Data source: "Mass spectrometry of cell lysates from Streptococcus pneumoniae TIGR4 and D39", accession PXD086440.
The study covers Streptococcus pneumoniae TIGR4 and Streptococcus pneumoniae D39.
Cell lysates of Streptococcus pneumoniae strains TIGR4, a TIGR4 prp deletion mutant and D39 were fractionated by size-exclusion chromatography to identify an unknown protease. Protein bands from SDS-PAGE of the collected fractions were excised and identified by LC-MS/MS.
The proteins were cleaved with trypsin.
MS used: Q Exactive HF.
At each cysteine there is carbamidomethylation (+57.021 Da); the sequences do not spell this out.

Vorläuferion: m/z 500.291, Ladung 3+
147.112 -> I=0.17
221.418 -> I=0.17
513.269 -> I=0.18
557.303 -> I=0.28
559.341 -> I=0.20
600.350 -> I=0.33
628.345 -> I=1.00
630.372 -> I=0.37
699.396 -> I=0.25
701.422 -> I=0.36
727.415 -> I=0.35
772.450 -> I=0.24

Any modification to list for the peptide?
No, none to report.

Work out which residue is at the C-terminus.
Lysine [K].

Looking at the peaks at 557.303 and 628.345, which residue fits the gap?
Spacing 71.042 -> alanine (A), residue mass 71.037.

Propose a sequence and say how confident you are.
{"RGIETAVAAAVEALK": "99%"}

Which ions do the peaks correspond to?
628.345 = b(6)+ | 630.372 = y(6)+ | 701.422 = y(7)+ | 727.415 = b(7)+ | 557.303 = b(5)+ | 772.450 = y(8)+ | 559.341 = y(5)+ | 147.112 = y(1)+

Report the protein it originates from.
Chaperonin GroEL (groEL, Q04IQ3, Streptococcus pneumoniae), residues 117 to 131.

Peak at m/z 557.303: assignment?
m/z 557.303 is due to b(5)+, that is, the first 5 residues (RGIET), charge 1+.

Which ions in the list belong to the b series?
b5, b6 and b7.